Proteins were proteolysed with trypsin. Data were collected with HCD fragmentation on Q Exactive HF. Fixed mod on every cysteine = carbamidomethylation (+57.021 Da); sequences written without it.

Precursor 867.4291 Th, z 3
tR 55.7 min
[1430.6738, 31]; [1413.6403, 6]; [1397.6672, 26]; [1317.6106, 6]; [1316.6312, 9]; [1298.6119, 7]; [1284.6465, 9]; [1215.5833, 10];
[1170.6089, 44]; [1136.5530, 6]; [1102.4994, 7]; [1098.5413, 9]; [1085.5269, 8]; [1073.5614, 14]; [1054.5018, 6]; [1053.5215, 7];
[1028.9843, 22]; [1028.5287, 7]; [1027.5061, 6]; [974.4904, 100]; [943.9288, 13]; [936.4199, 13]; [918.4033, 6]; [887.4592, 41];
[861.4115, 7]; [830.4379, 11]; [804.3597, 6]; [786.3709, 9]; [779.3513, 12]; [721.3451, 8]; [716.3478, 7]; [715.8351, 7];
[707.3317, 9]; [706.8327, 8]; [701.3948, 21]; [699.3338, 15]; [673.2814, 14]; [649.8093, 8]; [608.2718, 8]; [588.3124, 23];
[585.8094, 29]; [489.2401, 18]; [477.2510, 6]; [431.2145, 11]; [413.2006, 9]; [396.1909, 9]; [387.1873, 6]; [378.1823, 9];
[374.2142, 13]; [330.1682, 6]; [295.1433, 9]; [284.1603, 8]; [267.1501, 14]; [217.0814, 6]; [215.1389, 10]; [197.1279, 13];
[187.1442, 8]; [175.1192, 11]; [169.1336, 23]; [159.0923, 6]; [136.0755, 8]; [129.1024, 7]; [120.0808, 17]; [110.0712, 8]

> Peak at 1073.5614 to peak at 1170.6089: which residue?
Here the gap is 97.0475, a match for proline (P) with its residue mass of 97.0528.

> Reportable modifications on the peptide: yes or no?
Modifications to report: none.

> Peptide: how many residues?
The peptide has 25 residues.

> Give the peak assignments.
y1 (175.1192), y3 (374.2142), y4 (489.2401), y5 (588.3124), y6 (701.3948), y7 (830.4379), y8 (887.4592), y9 (974.4904), y10 (1073.5614), y11 (1170.6089), y11^2 (585.8094), y12 (1284.6465), y21^2 (1053.5215), b2 (295.1433), b3 (396.1909), b11 (1102.4994), b12 (1215.5833), b13 (1316.6312), b14 (1430.6738), b14^2 (715.8351), b3-18 (378.1823), b4-18 (477.2510), b13-18 (1298.6119), b13-18^2 (649.8093), b14-17 (1413.6403), b14-18^2 (706.8327), b14-17^2 (707.3317), a2 (267.1501), int VP-28 (169.1336), int VP (197.1279), int PVS (284.1603), int SGEL (387.1873), immonium H (110.0712), immonium F (120.0808)

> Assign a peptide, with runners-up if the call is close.
1. FFTVPHDGGGSLTNPVSGELVDAQR	0.99
Probable second peptide in the scan: LTDTLGLTDLCPSNAQLISCHNR (3+, m/z 867.09): b2 (215.1389), b3 (330.1682), b4 (431.2145), y5 (673.2814), y6 (786.3709), y8 (1027.5061), y9 (1098.5413)